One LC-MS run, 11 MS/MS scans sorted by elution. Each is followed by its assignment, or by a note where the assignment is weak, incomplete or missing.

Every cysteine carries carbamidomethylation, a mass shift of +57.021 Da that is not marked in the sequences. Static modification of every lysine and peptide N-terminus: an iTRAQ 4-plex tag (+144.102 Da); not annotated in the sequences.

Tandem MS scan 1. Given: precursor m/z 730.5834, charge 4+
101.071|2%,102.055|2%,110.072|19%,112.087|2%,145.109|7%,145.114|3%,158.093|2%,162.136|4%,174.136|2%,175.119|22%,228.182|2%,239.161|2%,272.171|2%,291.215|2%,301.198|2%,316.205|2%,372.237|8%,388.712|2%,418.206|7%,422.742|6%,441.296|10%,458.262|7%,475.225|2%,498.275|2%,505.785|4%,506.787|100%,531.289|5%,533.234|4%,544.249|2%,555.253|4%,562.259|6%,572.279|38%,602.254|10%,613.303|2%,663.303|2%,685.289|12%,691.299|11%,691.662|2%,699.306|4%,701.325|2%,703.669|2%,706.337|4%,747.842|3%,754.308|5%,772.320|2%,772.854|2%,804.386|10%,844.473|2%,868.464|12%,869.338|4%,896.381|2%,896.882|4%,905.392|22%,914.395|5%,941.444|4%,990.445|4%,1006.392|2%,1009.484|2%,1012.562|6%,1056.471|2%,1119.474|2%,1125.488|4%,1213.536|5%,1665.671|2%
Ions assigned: 102.055 [Imm-E], 110.072 [Imm-H], 112.087 [Imm-R-NH3], 145.109 [intact tag], 158.093 [y1-NH3], 174.136 [a1], 175.119 [y1], 418.206 [y3], 422.742 [y6^2+], 441.296 [int(PAK)], 458.262 [y7^2+], 475.225 [y4], 498.275 [y8-NH3^2+], 506.787 [y8^2+], 544.249 [b5-H2O], 555.253 [y5-NH3], 562.259 [b5], 572.279 [y5], 663.303 [a6], 685.289 [int(PRDNSD)], 691.299 [b6], 804.386 [b7], 844.473 [y6], 905.392 [b16-H3PO4^2+], 941.444 [b8], 1009.484 [y17-H3PO4^2+], 1012.562 [y8], 1056.471 [b9], 1125.488 [b10-H3PO4]
Hits:
#1 GGSSEELHDS[+79.9663]PRDNSDPAKPGNER 90%
#2 GGSSEELHDSPRDNS[+79.9663]DPAKPGNER 10%
Theoretical neutral mass: 2918.3036 Da

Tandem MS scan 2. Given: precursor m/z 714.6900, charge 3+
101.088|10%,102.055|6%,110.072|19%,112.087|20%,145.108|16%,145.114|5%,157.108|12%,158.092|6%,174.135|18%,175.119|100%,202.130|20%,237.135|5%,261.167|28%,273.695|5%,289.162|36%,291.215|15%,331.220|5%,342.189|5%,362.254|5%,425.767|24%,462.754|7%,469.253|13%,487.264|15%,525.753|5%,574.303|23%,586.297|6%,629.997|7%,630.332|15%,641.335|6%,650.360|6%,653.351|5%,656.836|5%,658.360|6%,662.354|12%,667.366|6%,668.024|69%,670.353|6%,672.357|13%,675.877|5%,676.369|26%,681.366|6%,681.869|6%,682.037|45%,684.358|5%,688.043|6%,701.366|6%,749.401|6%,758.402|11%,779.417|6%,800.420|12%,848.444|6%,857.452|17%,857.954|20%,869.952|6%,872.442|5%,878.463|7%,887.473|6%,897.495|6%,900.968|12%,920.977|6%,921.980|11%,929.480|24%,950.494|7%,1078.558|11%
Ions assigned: 102.055 [Imm-E], 112.087 [Imm-R-NH3], 145.108 [intact tag], 157.108 [y1-H2O], 158.092 [y1-NH3], 174.135 [a1], 175.119 [y1], 202.130 [b1], 261.167 [a2], 289.162 [b2], 331.220 [y2], 462.754 [b8^2+], 469.253 [b4-H2O], 487.264 [b4], 574.303 [b11-H3PO4^2+], 672.357 [b13-H3PO4^2+], 682.037 [prec-H3PO4^3+], 701.366 [y6], 749.401 [b15-H3PO4^2+], 779.417 [y15-H3PO4^2+], 878.463 [y17-H3PO4^2+], 897.495 [y8], 921.980 [y18-H3PO4^2+]
Hits:
#1 GSPTPSPRPGS[+79.9663]PVPGSERR 90%
#2 GSPTPS[+79.9663]PRPGSPVPGSERR 5%
Theoretical neutral mass: 2141.0501 Da

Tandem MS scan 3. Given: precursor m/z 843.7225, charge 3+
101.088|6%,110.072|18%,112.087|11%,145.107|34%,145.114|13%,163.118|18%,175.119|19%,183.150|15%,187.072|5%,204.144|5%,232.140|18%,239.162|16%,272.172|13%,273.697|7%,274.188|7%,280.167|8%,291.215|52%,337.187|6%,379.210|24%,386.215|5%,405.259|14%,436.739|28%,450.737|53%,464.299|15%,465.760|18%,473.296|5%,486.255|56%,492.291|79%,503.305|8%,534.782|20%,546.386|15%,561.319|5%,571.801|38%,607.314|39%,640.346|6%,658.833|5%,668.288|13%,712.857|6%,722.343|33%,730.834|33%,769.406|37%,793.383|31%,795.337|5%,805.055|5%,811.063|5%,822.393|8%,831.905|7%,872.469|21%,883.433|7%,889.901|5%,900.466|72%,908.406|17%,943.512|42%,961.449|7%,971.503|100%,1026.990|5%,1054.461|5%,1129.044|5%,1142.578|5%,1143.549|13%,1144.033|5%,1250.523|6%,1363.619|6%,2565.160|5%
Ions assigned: 112.087 [Imm-R-NH3], 187.072 [int(DA)], 274.188 [y1-NH3], 291.215 [y1], 386.215 [b6^2+], 405.259 [y2], 450.737 [b7^2+], 473.296 [b3], 486.255 [b8^2+], 492.291 [y3], 534.782 [b9^2+], 607.314 [y4], 722.343 [y5], 730.834 [y13-H3PO4^2+], 793.383 [y6], 811.063 [prec-H3PO4^3+], 872.469 [a7], 883.433 [b7-NH3], 900.466 [b7], 908.406 [y7], 943.512 [a8], 971.503 [b8], 1250.523 [y11-H3PO4], 1363.619 [y12-H3PO4]
Hits:
#1 TARPNSEAPLS[+79.9663]GSEDADDSNK 45%
#2 TARPNSEAPLSGS[+79.9663]EDADDSNK 40%

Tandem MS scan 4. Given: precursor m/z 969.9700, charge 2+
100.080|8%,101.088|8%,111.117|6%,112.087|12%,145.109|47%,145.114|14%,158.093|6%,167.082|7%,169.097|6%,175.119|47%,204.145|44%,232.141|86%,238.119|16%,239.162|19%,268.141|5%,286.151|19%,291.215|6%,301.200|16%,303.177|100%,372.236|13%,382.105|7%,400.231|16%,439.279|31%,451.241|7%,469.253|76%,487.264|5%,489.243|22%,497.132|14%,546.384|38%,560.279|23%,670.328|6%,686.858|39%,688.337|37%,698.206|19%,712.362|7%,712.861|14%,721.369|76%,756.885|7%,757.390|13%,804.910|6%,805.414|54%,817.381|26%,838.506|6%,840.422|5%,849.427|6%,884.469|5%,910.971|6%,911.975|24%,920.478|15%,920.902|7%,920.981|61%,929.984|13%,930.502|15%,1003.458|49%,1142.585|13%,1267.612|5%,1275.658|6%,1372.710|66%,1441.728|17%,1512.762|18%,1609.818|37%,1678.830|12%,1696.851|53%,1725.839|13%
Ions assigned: 112.087 [Imm-R-NH3], 145.109 [intact tag], 158.093 [y1-NH3], 169.097 [int(PA)], 175.119 [y1], 204.145 [a1], 232.141 [b1], 286.151 [y2-NH3], 301.200 [a2], 303.177 [y2], 372.236 [a3], 400.231 [b3], 469.253 [b4-H3PO4], 489.243 [y4], 560.279 [y5], 670.328 [y6-H2O], 686.858 [y10^2+], 688.337 [y6], 721.369 [y11-H3PO4^2+], 756.885 [y12-H3PO4^2+], 805.414 [y13-H3PO4^2+], 817.381 [y7], 838.506 [b6-H3PO4], 884.469 [int(PKWEQA)], 920.981 [prec-H3PO4^2+], 1003.458 [y8], 1275.658 [y9], 1372.710 [y10], 1441.728 [y11-H3PO4], 1512.762 [y12-H3PO4], 1609.818 [y13-H3PO4]
Hits:
#1 SPAS[+79.9663]PKWEQAGEQR 99%
Theoretical neutral mass: 1937.9240 Da

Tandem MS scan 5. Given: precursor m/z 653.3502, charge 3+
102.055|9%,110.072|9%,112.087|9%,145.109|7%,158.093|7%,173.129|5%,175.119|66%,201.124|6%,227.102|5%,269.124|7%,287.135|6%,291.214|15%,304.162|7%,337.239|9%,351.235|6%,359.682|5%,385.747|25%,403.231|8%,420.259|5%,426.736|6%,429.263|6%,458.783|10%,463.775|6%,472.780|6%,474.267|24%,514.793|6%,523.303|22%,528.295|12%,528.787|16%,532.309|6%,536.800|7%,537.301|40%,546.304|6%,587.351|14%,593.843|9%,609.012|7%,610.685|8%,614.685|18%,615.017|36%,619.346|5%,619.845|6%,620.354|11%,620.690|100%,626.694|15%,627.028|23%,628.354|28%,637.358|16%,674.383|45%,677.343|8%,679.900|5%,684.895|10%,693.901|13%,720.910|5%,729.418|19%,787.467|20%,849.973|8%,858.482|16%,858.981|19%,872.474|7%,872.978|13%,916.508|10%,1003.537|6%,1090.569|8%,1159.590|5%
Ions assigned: 102.055 [Imm-E], 112.087 [Imm-R-NH3], 145.109 [intact tag], 158.093 [y1-NH3], 173.129 [int(IS-CO)], 175.119 [y1], 201.124 [int(IS)], 287.135 [y2-NH3], 304.162 [y2], 351.235 [b3^2+], 385.747 [b4-H3PO4^2+], 403.231 [y3], 429.263 [b5-H3PO4^2+], 472.780 [b6-H3PO4^2+], 474.267 [y4], 537.301 [b7-H3PO4^2+], 587.351 [y5], 593.843 [b8-H3PO4^2+], 620.690 [prec-H3PO4^3+], 637.358 [b9-H3PO4^2+], 674.383 [y6], 677.343 [b9-H2O^2+], 693.901 [b10-H3PO4^2+], 729.418 [b11-H3PO4^2+], 787.467 [y7], 916.508 [y8], 1003.537 [y9], 1090.569 [y10], 1159.590 [y11-H3PO4]
Hits:
#1 RKQS[+79.9663]SSEISLAVER 98%
Theoretical neutral mass: 1957.0237 Da

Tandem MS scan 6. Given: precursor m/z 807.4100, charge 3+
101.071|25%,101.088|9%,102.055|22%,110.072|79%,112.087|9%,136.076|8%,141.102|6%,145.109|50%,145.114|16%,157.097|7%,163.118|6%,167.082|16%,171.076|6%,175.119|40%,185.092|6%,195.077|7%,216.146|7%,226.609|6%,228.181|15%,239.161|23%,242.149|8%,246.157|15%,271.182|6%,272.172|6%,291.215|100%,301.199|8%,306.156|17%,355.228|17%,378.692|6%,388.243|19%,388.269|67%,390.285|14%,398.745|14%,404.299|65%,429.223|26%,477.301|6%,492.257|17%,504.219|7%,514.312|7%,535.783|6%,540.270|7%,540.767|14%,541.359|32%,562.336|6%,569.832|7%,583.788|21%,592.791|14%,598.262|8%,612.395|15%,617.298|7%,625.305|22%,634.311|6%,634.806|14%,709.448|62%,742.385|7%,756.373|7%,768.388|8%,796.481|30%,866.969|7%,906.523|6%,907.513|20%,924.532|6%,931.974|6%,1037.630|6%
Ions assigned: 101.071 [Imm-Q], 110.072 [Imm-H], 112.087 [Imm-R-NH3], 145.109 [intact tag], 157.097 [int(PS-CO)], 167.082 [int(PS-H2O)], 185.092 [int(PS)], 242.149 [int(LQ)], 271.182 [y3^2+], 291.215 [y1], 306.156 [int(PAH)], 355.228 [y5^2+], 378.692 [b6-H3PO4^2+], 388.243 [b2], 398.745 [y6^2+], 404.299 [y2], 492.257 [b8-H3PO4^2+], 541.359 [y3], 592.791 [b10-H3PO4^2+], 598.262 [b9^2+], 612.395 [y4], 709.448 [y5], 756.373 [b6-H3PO4], 796.481 [y6], 906.523 [y7-H2O], 907.513 [y7-NH3], 924.532 [y7], 1037.630 [y8]
Hits:
#1 SRPSS[+79.9663]DLNNSTLQSPAHLK 60%
#2 SRPS[+79.9663]SDLNNSTLQSPAHLK 35%

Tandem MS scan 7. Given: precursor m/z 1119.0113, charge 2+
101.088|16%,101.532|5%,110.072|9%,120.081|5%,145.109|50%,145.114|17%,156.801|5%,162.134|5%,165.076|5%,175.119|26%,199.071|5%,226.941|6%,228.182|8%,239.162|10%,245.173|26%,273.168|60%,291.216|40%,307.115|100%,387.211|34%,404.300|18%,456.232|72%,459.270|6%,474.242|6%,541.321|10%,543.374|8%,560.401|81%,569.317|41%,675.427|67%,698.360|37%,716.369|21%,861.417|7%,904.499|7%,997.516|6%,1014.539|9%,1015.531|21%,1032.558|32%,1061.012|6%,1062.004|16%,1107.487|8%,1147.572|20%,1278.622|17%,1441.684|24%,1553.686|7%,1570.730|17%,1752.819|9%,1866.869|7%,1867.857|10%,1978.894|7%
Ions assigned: 145.109 [intact tag], 245.173 [a1], 273.168 [b1], 291.216 [y1], 387.211 [b2], 404.300 [y2], 456.232 [b3-H3PO4], 543.374 [y3-NH3], 560.401 [y3], 569.317 [b4-H3PO4], 675.427 [y4], 698.360 [b5-H3PO4], 861.417 [b6-H3PO4], 904.499 [y6], 1014.539 [y7-H2O], 1015.531 [y7-NH3], 1032.558 [y7], 1107.487 [b8-H3PO4], 1278.622 [y9], 1441.684 [y10], 1570.730 [y11], 1866.869 [y14-H3PO4], 1867.857 [y14-H3PO4 isotope]
Hits:
#1 QNS[+79.9663]LEYMDQNDDRLK 99%
Theoretical neutral mass: 2236.0075 Da

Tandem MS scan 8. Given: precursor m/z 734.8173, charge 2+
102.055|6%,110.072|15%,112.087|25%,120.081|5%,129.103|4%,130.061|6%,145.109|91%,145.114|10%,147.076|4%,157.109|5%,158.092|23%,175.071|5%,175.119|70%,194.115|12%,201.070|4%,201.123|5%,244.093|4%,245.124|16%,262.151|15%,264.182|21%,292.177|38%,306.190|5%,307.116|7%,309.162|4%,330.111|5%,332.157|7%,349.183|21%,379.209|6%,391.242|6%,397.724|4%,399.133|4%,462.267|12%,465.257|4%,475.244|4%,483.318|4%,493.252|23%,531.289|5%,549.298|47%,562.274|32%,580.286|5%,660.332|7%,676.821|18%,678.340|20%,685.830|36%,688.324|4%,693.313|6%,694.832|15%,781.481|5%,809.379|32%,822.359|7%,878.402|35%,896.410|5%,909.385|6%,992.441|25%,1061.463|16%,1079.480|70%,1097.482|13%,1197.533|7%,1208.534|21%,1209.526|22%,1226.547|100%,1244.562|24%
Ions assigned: 102.055 [Imm-E], 112.087 [Imm-R-NH3], 120.081 [Imm-F], 145.109 [intact tag], 147.076 [int(SS-CO)], 157.109 [y1-H2O], 158.092 [y1-NH3], 175.071 [int(SS)], 175.119 [y1], 201.123 [int(SL)], 245.124 [y2-NH3], 262.151 [y2], 264.182 [a1], 292.177 [b1], 332.157 [y3-NH3], 349.183 [y3], 379.209 [b2], 462.267 [y4], 465.257 [a3], 475.244 [b3-H2O], 493.252 [b3], 531.289 [y5-H2O], 549.298 [y5], 562.274 [b4-H3PO4], 660.332 [y6-H2O], 678.340 [y6], 685.830 [prec-H3PO4^2+], 693.313 [b5-H3PO4], 809.379 [y7], 822.359 [b6-H3PO4], 878.402 [y8-H3PO4], 909.385 [b7-H3PO4], 992.441 [y9-H3PO4], 1079.480 [y10-H3PO4]
Hits:
#1 FSNS[+79.9663]MESLSSR 99%
Theoretical neutral mass: 1467.6187 Da

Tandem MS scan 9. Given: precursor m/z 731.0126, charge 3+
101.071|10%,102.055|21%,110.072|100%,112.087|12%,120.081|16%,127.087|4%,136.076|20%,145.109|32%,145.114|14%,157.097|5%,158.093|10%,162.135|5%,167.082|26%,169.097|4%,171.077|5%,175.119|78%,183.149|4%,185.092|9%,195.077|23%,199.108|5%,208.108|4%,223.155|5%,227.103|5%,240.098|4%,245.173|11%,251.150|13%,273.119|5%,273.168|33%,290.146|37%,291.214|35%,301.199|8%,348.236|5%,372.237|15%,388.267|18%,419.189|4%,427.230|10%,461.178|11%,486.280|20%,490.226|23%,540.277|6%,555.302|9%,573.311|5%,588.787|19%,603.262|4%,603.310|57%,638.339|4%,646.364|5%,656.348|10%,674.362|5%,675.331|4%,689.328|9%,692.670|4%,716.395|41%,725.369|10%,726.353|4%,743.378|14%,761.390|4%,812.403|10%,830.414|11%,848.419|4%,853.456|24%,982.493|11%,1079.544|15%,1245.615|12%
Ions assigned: 101.071 [Imm-Q], 102.055 [Imm-E], 110.072 [Imm-H], 112.087 [Imm-R-NH3], 145.109 [intact tag], 157.097 [int(SP-CO)], 158.093 [y1-NH3], 167.082 [int(SP-H2O)], 175.119 [y1], 185.092 [int(SP)], 199.108 [int(PE-CO)], 223.155 [int(HL-CO)], 227.103 [int(PE)], 245.173 [a1], 251.150 [int(HL)], 273.119 [y2-NH3], 273.168 [b1], 290.146 [y2], 372.237 [b2], 419.189 [y3], 427.230 [y7^2+], 486.280 [b3], 490.226 [y4], 540.277 [y9^2+], 555.302 [b4-H2O], 573.311 [b4], 603.310 [y5], 646.364 [a5], 656.348 [b5-H2O], 674.362 [b5], 689.328 [b12-H3PO4^2+], 716.395 [y6], 743.378 [b6-H2O], 761.390 [b6], 830.414 [b7-H2O], 848.419 [b7], 853.456 [y7], 982.493 [y8], 1079.544 [y9], 1245.615 [y11-H3PO4]
Hits:
#1 QVNSTSSPS[+79.9663]PEHLLAEDR 95%
Theoretical neutral mass: 2190.0076 Da

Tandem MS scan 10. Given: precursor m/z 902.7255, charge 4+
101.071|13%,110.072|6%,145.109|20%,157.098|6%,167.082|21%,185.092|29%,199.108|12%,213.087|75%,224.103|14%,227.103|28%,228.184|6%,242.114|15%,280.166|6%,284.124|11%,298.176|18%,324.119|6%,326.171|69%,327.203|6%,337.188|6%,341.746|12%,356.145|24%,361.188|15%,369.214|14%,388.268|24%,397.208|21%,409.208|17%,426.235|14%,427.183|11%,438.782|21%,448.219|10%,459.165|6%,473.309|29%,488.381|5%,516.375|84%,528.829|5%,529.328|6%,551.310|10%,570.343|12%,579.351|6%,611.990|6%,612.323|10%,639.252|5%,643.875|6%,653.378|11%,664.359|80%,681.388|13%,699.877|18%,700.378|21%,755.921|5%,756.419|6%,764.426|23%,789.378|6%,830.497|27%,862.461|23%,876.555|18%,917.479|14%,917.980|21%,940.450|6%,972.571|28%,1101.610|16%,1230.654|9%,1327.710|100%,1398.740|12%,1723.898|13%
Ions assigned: 101.071 [Imm-Q], 145.109 [intact tag], 157.098 [int(PS-CO)], 167.082 [int(PS-H2O)], 185.092 [int(PS)], 199.108 [int(PT)], 213.087 [int(PD)], 224.103 [int(GPS-H2O)], 227.103 [int(PE)], 242.114 [int(GPS)], 280.166 [int(PSL-H2O)], 284.124 [int(EGP)], 298.176 [int(PSL)], 326.171 [int(PDL)], 356.145 [int(PEE)], 388.268 [y2], 397.208 [int(PDLA)], 426.235 [int(PSLQ)], 427.183 [int(APEE)], 438.782 [b6-H3PO4^2+], 459.165 [int(PPPS[+79.9663])], 488.381 [a2], 516.375 [b2], 551.310 [y9^2+], 664.359 [y11^2+], 681.388 [b11-H3PO4^2+], 699.877 [y12^2+], 700.378 [y12^2+ isotope], 756.419 [y13^2+], 830.497 [y6], 862.461 [y15^2+], 876.555 [b6-H3PO4], 917.479 [y16-H2O^2+], 917.980 [y16-NH3^2+], 972.571 [y8], 1101.610 [y9], 1230.654 [y10], 1327.710 [y11], 1398.740 [y12], 1723.898 [y15]
Hits:
#1 VKPPPS[+79.9663]PTTEGPSLQPDLAPEEAAGTQRPK 90%
Theoretical neutral mass: 3606.8660 Da

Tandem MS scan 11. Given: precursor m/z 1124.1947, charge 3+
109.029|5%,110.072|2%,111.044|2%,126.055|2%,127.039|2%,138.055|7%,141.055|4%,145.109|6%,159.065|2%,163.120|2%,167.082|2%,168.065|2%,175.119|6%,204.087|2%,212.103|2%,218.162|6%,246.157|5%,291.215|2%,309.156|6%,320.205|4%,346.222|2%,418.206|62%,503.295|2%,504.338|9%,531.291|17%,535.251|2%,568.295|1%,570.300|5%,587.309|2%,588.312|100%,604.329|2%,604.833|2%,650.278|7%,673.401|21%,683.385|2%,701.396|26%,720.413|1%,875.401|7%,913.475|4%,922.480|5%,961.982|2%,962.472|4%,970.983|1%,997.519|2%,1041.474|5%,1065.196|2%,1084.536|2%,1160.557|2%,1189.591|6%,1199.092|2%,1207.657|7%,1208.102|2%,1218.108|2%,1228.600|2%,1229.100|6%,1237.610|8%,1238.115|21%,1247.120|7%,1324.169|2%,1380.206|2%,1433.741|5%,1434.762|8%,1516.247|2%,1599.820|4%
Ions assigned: 145.109 [intact tag], 175.119 [y1], 212.103 [int(PN)], 218.162 [a1], 246.157 [b1], 309.156 [int(PPN)], 418.206 [b3], 503.295 [a4], 504.338 [y3], 531.291 [b4], 535.251 [int(PPNPE)], 570.300 [b5-H2O], 588.312 [b5], 604.329 [y9^2+], 604.833 [y9^2+ isotope], 650.278 [int(PPNPED)], 673.401 [a6], 683.385 [b6-H2O], 701.396 [b6], 720.413 [y5], 997.519 [y7], 1207.657 [y9], 1433.741 [y11], 1599.820 [y13-H3PO4]
Hits:
#1 TGDLGIPPNPEDRS[+79.9663]PS[+79.9663]PEPIYNSEGKR 99%
Theoretical neutral mass: 3369.5523 Da

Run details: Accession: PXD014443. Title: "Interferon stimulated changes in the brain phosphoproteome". Taxonomy: Mus musculus. Sample conditions: material: primary astrocytes; extract: singly phosphorylated peptides; fraction: 2. The proteins underwent trypsin digestion. Instrument used: Q Exactive.